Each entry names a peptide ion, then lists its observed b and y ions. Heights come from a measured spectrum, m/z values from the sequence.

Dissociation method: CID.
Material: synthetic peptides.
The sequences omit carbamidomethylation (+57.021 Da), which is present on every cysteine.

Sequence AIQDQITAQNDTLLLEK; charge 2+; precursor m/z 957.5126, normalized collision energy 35
276.155 [33] [y2]; 313.187 [28] [b3]; 389.239 [193] [y3]; 428.214 [63] [b4]; 473.266 [1] [y8^2]
502.324 [195] [y4]; 537.295 [8] [y9^2]; 556.273 [98] [b5]; 615.408 [76] [y5]; 623.338 [17] [y11^2]
669.357 [300] [b6]; 716.455 [80] [y6]; 743.909 [13] [y13^2]; 770.404 [146] [b7]; 801.423 [13] [y14^2]
831.482 [98] [y7]; 841.441 [209] [b8]; 865.452 [77] [y15^2]; 921.994 [11] [y16^2]; 945.525 [324] [y8]
969.500 [57] [b9]; 1073.584 [491] [y9]; 1083.543 [50] [b10]; 1144.621 [486] [y10]; 1198.570 [33] [b11]
1245.668 [999] [y11]; 1299.618 [44] [b12]; 1358.753 [206] [y12]; 1412.702 [123] [b13]; 1486.811 [44] [y13]
1525.786 [189] [b14]; 1601.838 [75] [y14]; 1638.870 [119] [b15]; 1729.897 [1] [y15]; 1767.912 [45] [b16]

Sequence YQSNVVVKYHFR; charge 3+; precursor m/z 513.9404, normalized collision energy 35
175.119 [3] [y1]; 230.127 [3] [y3^2]; 292.129 [97] [b2]; 311.658 [9] [y4^2]; 322.187 [7] [y2]
375.706 [11] [y5^2]; 379.161 [6] [b3]; 425.240 [10] [y6^2]; 459.246 [17] [y3]; 474.774 [27] [y7^2]
493.204 [8] [b4]; 524.309 [9] [y8^2]; 541.287 [1] [b9^2]; 581.330 [21] [y9^2]; 592.273 [8] [b5]
609.817 [5] [b10^2]; 622.310 [25] [y4]; 624.846 [999] [y10^2]; 683.351 [5] [b11^2]; 688.875 [124] [y11^2]
691.341 [3] [b6]; 750.405 [12] [y5]; 790.409 [6] [b7]; 849.473 [10] [y6]; 918.504 [1] [b8]
948.541 [3] [y7]; 1047.610 [1] [y8]; 1081.568 [1] [b9]; 1161.653 [1] [y9]

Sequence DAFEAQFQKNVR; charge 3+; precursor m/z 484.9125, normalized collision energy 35
175.119 [2] [y1]; 187.071 [119] [b2]; 258.666 [9] [y4^2]; 274.187 [2] [y2]; 322.696 [3] [y5^2]
334.140 [71] [b3]; 388.230 [8] [y3]; 396.230 [42] [y6^2]; 460.259 [82] [y7^2]; 463.182 [49] [b4]
495.778 [278] [y8^2]; 516.325 [11] [y4]; 533.254 [1] [b9^2]; 534.219 [12] [b5]; 560.299 [844] [y9^2]
590.275 [1] [b10^2]; 633.833 [999] [y10^2]; 639.809 [1] [b11^2]; 644.384 [4] [y5]; 662.278 [4] [b6]
669.352 [7] [y11^2]; 791.452 [3] [y6]; 809.346 [1] [b7]; 919.511 [2] [y7]; 937.405 [2] [b8]
990.548 [1] [y8]

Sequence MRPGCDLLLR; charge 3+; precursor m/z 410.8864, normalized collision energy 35
144.578 [1] [b2^2]; 144.605 [1] [y2^2]; 175.119 [35] [y1]; 193.104 [1] [b3^2]; 201.147 [48] [y3^2]
257.689 [58] [y4^2]; 288.149 [602] [b2]; 288.203 [602] [y2]; 301.631 [196] [b5^2]; 315.203 [29] [y5^2]
359.144 [179] [b6^2]; 385.202 [18] [b3]; 395.218 [161] [y6^2]; 401.287 [999] [y3]; 415.686 [28] [b7^2]
442.223 [14] [b4]; 472.228 [827] [b8^2]; 472.255 [827] [y8^2]; 514.371 [156] [y4]; 528.770 [58] [b9^2]
550.306 [181] [y9^2]; 602.254 [41] [b5]; 629.398 [138] [y5]; 717.281 [110] [b6]; 789.429 [3] [y6]
830.365 [41] [b7]; 846.450 [2] [y7]; 943.449 [3] [b8]; 943.503 [3] [y8]

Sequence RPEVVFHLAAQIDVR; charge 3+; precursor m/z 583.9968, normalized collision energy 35
175.119 [21] [y1]; 192.106 [2] [b3^2]; 195.111 [2] [y3^2]; 254.161 [10] [b2]; 274.187 [294] [y2]
291.174 [1] [b5^2]; 351.201 [1] [y6^2]; 364.708 [6] [b6^2]; 383.204 [10] [b3]; 386.719 [14] [y7^2]
389.214 [20] [y3]; 433.238 [250] [b7^2]; 443.261 [13] [y8^2]; 482.272 [33] [b4]; 489.780 [151] [b8^2]
502.298 [41] [y4]; 511.791 [41] [y9^2]; 525.298 [212] [b9^2]; 560.817 [69] [b10^2]; 581.341 [1] [b5]
624.846 [133] [b11^2]; 630.357 [62] [y5]; 681.388 [59] [b12^2]; 684.393 [17] [y12^2]; 701.394 [118] [y6]
728.409 [166] [b6]; 738.902 [999] [b13^2]; 748.915 [21] [y13^2]; 772.431 [255] [y7]; 788.436 [26] [b14^2]
797.441 [20] [y14^2]; 865.468 [71] [b7]; 885.515 [81] [y8]; 978.552 [22] [b8]; 1022.574 [5] [y9]
1049.589 [14] [b9]; 1120.626 [9] [b10]

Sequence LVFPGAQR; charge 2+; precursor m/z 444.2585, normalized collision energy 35
175.119 [3] [y1]; 213.160 [340] [b2]; 216.122 [1] [y4^2]; 264.648 [55] [y5^2]; 303.178 [6] [y2]
338.182 [999] [y6^2]; 360.228 [314] [b3]; 374.215 [5] [y3]; 387.716 [8] [y7^2]; 431.236 [37] [y4]
457.281 [6] [b4]; 514.302 [4] [b5]; 528.289 [750] [y5]; 585.340 [4] [b6]; 675.357 [779] [y6]
713.398 [5] [b7]; 774.426 [9] [y7]

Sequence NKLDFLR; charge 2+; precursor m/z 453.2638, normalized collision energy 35
175.119 [45] [y1]; 243.145 [173] [b2]; 288.203 [17] [y2]; 309.666 [1] [b5^2]; 356.229 [189] [b3]
366.208 [2] [b6^2]; 396.242 [204] [y6^2]; 435.271 [445] [y3]; 471.256 [117] [b4]; 550.298 [481] [y4]
618.325 [15] [b5]; 663.382 [999] [y5]; 731.409 [42] [b6]; 791.477 [10] [y6]

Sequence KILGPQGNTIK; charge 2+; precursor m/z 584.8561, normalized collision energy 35
242.186 [67] [b2]; 255.176 [6] [b5^2]; 260.197 [57] [y2]; 319.205 [2] [b6^2]; 355.270 [123] [b3]
361.245 [30] [y3]; 379.214 [91] [y7^2]; 407.725 [67] [y8^2]; 412.292 [194] [b4]; 455.261 [47] [b9^2]
464.267 [101] [y9^2]; 475.287 [12] [y4]; 509.345 [19] [b5]; 511.803 [29] [b10^2]; 520.809 [127] [y10^2]
532.309 [101] [y5]; 637.403 [35] [b6]; 660.367 [18] [y6]; 694.425 [3] [b7]; 757.420 [335] [y7]
808.468 [21] [b8]; 814.442 [717] [y8]; 909.515 [133] [b9]; 927.526 [999] [y9]; 1022.599 [223] [b10]
1040.610 [353] [y10]

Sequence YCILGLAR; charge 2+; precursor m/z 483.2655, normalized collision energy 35
175.119 [15] [y1]; 246.156 [65] [y2]; 265.176 [1] [y5^2]; 321.719 [3] [y6^2]; 324.101 [540] [b2]
359.240 [42] [y3]; 401.734 [44] [y7^2]; 416.262 [443] [y4]; 437.185 [309] [b3]; 529.346 [583] [y5]
550.269 [129] [b4]; 607.291 [20] [b5]; 642.430 [999] [y6]; 720.375 [198] [b6]; 791.412 [18] [b7]
802.460 [55] [y7]

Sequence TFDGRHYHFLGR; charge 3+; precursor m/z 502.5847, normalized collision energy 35
173.116 [3] [y3^2]; 175.119 [10] [y1]; 232.140 [16] [y2]; 246.650 [2] [y4^2]; 249.123 [50] [b2]
289.140 [2] [b5^2]; 315.180 [117] [y5^2]; 345.224 [99] [y3]; 357.670 [22] [b6^2]; 364.150 [33] [b3]
396.711 [106] [y6^2]; 421.172 [2] [b4]; 439.201 [42] [b7^2]; 465.241 [35] [y7^2]; 492.293 [325] [y4]
507.731 [10] [b8^2]; 543.291 [5] [y8^2]; 571.802 [174] [y9^2]; 577.273 [24] [b5]; 581.265 [60] [b9^2]
629.315 [999] [y10^2]; 629.352 [999] [y5]; 637.807 [15] [b10^2]; 666.318 [14] [b11^2]; 702.850 [107] [y11^2]
714.332 [82] [b6]; 792.415 [16] [y6]; 877.395 [69] [b7]; 929.474 [7] [y7]; 1014.454 [3] [b8]
1085.575 [1] [y8]

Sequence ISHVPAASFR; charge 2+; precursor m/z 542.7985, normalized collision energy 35
175.119 [5] [y1]; 201.123 [3] [b2]; 276.150 [8] [y5^2]; 303.174 [3] [b6^2]; 322.187 [7] [y2]
338.182 [191] [b3]; 374.211 [4] [y7^2]; 382.208 [1] [b8^2]; 409.219 [100] [y3]; 437.251 [337] [b4]
442.741 [286] [y8^2]; 455.743 [6] [b9^2]; 480.257 [7] [y4]; 486.257 [65] [y9^2]; 534.303 [58] [b5]
551.294 [10] [y5]; 605.341 [5] [b6]; 648.346 [999] [y6]; 676.378 [6] [b7]; 747.415 [128] [y7]
763.410 [3] [b8]; 884.474 [13] [y8]; 910.478 [6] [b9]; 971.506 [3] [y9]